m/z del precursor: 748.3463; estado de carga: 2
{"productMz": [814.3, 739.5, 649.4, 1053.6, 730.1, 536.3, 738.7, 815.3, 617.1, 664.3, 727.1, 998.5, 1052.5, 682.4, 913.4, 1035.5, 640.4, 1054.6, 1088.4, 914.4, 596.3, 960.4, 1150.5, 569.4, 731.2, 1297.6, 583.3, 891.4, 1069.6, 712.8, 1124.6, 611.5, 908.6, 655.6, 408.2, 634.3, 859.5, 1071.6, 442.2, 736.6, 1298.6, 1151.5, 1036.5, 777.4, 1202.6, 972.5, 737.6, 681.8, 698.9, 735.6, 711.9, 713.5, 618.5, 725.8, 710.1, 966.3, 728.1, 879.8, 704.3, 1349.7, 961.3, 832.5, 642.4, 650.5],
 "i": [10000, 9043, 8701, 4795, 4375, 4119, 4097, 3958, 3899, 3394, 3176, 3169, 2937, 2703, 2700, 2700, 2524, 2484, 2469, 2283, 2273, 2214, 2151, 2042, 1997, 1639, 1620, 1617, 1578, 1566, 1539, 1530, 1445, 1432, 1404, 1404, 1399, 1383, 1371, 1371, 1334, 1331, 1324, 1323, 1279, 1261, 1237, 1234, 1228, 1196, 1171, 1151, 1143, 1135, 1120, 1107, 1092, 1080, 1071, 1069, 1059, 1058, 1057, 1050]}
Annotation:
m/z 596.3: y5
m/z 727.1: y6
m/z 814.3: y7
m/z 913.4: y8
m/z 712.8: y13(2+)
m/z 583.3: b6
m/z 682.4: b7
m/z 442.2: a5
m/z 664.3: y12(2+) or b7-H2O
m/z 739.5: precursor-H2O(2+)
m/z 728.1: y6 isotope
m/z 815.3: y7 isotope
Best match: APADDLVSMYGNSR, fairly high
Mods: none
Molecular formula: C62H98N18O23S
Precursor mass error: +0.5 ppm
Explained intensity: 30%
Protein: Glutamyl-tRNA(Gln) amidotransferase subunit A, chloroplastic/mitochondrial (GATA, A0A8T2UCS9)
Location: 395-408
Observed mass: 1494.678 Da
Stretches of unproven order: P2-L6, Y10-R14

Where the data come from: Sample from Ceratopteris richardii. Sample details: run type: fraction series; material: frond extract; extract: native extract, size exclusion chromatography. The peptides result from digestion with trypsin. The mass spectrometer was Orbitrap Fusion. Fragments were measured at unit resolution, so match them within 0.5 m/z.